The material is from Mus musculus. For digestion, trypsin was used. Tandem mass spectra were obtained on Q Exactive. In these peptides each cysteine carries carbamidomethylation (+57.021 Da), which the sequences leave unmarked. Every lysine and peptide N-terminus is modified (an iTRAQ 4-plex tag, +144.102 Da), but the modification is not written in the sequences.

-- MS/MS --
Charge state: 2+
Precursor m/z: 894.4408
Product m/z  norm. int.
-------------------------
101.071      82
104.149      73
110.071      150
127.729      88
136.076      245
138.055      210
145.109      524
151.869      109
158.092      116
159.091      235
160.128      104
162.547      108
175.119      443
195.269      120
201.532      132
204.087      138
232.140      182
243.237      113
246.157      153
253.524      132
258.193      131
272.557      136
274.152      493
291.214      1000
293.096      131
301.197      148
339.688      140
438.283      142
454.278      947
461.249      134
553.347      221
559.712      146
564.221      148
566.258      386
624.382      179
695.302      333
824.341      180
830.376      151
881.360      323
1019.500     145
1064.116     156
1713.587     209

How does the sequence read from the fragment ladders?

The precursor at m/z 894.4408, charge 2+, has a neutral mass of 1786.867 Da.

y series read C-terminus first; origin at water plus a proton (19.018):
y1 291.214: +272.196 = K(+144.10)
y2 454.278: +163.064 = Y
y3 553.347: +99.069 = V
y4 624.382: +71.035 = A
What is left from the last y ion to MH+: 1163.49 = a stretch of undetermined residues

Start at 1.007 (a proton) and follow the b series from the N-terminus:
b1 274.152: +273.145 = E with the terminal +144.10
b3 566.258: +292.106 = perhaps E + Y (order unknown)
b4 695.302: +129.044 = E
b5 824.341: +129.039 = E
b6 881.360: +57.019 = G

The complement of y 624.382 lies 283.14 from b 881.360: perhaps P + W (order unknown)

Partial sequence: E(292.106 Da)EEG(283.14 Da)AVYK.

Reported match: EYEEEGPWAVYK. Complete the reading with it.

YE weighs 292.106, for the gap of 292.106.
PW weighs 283.132, for the gap of 283.14.
Whole peptide: calculated 1786.866 Da, measured 1786.867.

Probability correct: 99%
Annotated peaks:
291.214 y1
454.278 y2
145.109 intact tag
274.152 b1
566.258 b3
695.302 b4
881.360 b6
136.076 Imm-Y
159.091 Imm-W
553.347 y3
824.341 b5
624.382 y4
246.157 a1